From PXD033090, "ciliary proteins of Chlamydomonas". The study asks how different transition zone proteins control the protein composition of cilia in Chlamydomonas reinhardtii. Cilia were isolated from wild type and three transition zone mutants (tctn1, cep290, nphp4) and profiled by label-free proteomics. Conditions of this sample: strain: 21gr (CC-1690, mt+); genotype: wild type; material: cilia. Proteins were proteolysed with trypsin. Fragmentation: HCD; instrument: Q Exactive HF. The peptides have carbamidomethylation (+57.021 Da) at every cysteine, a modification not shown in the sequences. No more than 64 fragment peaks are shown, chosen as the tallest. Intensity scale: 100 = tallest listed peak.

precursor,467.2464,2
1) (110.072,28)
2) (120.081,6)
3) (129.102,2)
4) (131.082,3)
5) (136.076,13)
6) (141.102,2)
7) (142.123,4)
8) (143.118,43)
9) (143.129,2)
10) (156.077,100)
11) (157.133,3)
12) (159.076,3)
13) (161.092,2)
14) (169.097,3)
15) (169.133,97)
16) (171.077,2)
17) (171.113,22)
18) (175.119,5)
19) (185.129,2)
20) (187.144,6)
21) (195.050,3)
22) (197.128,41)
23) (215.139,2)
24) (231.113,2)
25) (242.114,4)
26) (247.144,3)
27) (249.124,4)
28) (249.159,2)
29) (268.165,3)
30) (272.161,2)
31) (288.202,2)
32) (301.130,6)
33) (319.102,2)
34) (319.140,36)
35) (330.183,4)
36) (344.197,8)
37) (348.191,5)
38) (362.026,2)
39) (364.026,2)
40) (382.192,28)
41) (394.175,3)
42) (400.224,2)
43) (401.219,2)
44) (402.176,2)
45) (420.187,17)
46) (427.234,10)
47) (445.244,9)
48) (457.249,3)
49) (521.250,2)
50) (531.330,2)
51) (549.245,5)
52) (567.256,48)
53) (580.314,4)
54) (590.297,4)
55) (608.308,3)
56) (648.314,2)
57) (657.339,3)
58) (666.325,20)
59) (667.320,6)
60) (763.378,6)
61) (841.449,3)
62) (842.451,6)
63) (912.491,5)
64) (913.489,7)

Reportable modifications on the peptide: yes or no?
Yes, specifically oxidation on M8.

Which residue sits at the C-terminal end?
R, arginine.

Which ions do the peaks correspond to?
| m/z | ion |
|---|---|
| 175.12 | y1 |
| 567.26 | y5 |
| 666.33 | y6 |
| 763.38 | y7 |
| 382.19 | y7(2+) |
| 171.11 | b2 |
| 268.17 | b3 |
| 549.25 | y5-18 |
| 648.31 | y6-18 |
| 143.12 | a2 |

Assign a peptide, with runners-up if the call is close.
LGPVSGTM[+15.9949]R (confidence 98%)

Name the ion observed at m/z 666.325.
The ion y6 accounts for m/z 666.325: the last 6 residues (VSGTMR), charge 1+.

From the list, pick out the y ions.
y1, y5, y6 and y7.

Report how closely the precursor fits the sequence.
With a calculated m/z of 467.2448, the error comes to +3.5 ppm.

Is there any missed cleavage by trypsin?
No.